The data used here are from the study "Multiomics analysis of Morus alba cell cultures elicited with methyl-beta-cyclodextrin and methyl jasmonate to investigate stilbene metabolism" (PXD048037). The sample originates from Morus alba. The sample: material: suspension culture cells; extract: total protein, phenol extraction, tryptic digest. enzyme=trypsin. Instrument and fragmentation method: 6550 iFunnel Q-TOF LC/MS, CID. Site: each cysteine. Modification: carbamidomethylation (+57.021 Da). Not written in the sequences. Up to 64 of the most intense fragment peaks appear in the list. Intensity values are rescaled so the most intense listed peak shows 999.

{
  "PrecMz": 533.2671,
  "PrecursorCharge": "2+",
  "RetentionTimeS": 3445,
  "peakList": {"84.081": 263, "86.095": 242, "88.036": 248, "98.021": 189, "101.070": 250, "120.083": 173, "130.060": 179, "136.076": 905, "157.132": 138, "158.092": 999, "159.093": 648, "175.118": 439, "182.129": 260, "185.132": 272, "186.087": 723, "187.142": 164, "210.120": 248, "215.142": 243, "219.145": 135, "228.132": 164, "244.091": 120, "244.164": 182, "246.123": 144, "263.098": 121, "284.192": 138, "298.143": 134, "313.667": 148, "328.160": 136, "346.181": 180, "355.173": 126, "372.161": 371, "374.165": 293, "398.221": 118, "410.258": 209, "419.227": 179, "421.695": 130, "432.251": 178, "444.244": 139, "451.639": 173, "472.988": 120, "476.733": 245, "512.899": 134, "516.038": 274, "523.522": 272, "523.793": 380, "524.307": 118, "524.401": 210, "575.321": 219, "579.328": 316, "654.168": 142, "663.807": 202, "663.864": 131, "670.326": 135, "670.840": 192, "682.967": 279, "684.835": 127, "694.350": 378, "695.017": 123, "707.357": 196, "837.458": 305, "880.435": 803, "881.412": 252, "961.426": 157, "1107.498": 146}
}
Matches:
1. NAWDFAVSR (0.90)
Mods: none; Elemental formula: C48H68N14O14; Monoisotopic mass: 1064.5039 Da; Error: +14.7 ppm; Backbone bonds with an ion: 5 of 8; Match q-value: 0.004; From protein: Outer envelope pore protein 24 (L484_021189, W9SHG8); Neutral mass: 1064.520 Da; Residues the ladder does not order: N1-A2, A6-S8
Explained peaks: 120.083 = immonium F | 158.092 = a2 | 159.093 = immonium W | 175.118 = y1 | 186.087 = b2 | 372.161 = b3 | 432.251 = y4 | 579.328 = y5 | 694.350 = y6 | 880.435 = y7